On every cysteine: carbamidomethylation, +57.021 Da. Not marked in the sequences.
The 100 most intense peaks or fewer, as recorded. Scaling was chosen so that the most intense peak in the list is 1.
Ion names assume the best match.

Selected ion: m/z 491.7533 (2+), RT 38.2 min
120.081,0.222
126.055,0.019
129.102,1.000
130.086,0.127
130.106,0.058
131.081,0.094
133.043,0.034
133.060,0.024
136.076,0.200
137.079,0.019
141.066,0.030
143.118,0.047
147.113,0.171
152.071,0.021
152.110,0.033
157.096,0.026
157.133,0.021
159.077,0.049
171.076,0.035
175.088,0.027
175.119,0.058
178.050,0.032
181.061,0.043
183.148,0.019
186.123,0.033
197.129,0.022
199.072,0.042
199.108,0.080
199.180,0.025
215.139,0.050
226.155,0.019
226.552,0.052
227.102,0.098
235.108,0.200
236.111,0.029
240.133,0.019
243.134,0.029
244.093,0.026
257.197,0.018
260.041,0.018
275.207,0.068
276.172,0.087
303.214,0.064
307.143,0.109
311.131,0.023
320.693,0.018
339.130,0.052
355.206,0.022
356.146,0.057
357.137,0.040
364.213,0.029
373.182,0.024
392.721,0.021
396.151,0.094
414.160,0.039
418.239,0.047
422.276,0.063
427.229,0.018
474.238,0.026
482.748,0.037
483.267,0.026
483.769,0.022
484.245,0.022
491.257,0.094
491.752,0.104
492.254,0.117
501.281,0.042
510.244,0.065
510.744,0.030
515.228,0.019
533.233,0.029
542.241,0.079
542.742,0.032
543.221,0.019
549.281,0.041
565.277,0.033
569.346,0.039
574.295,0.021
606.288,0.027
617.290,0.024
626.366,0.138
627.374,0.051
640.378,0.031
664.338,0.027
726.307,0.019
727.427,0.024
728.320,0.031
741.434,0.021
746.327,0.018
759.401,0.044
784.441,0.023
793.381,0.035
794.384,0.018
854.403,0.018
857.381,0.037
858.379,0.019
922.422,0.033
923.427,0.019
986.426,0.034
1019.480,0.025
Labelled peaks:
| m/z | ion |
|---|---|
| 147.113 | y1 +K |
| 275.207 | y2 +K |
| 422.276 | y3 +F |
| 569.346 | y4 +F |
| 626.366 | y5 +G |
| 727.427 | y6 +T |
| 364.213 | y6^2+ |
| 784.441 | y7 +G |
| 392.721 | y7^2+ |
| 199.072 | b2 +[Gln->pyro-Glu]-QS |
| 357.137 | b4 +GT |
| 414.160 | b5 +G |
| 129.102 | y1-H2O |
| 130.086 | y1-NH3 |
| 257.197 | y2-H2O |
| 355.206 | y6-H2O^2+ |
| 427.229 | y8-H2O^2+ |
| 181.061 | b2-H2O |
| 339.130 | b4-H2O |
| 396.151 | b5-H2O |
| 543.221 | b6-H2O |
| 171.076 | a2 |
| 482.748 | precursor-H2O^2+ |
| 491.752 | precursor^2+ |
| 120.081 | imm. F |
| 130.106 | y1-H2O M+1 |
| 492.254 | precursor^2+ M+1 |
| 627.374 | y5 M+1 |
Suggested sequence: [Gln->pyro-Glu]-QSGTGFFKK, 0.99
Monoisotopic mass: 981.4920 Da
Error: +0.1 ppm
Explained intensity: 48%
Backbone bonds with an ion: 7 of 8
Observed mass: 981.492 Da
Order not fixed by the main ion series: Q1-S2
Further peaks fit a co-eluting peptide: DFKPEEYM[Oxidation]DRK/3 at m/z 491.89, with y2 303.214, y3 418.239, y4 565.277, b5 617.290, y6 857.381, y7 986.426

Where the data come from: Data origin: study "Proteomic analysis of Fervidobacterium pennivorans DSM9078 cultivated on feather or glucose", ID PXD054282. Sampled organism(s): Fervidobacterium pennivorans DSM 9078. Experimental condition: strain: DSM 9078; genome: CP003260. Protease: trypsin. Recorded on Orbitrap Exploris 480.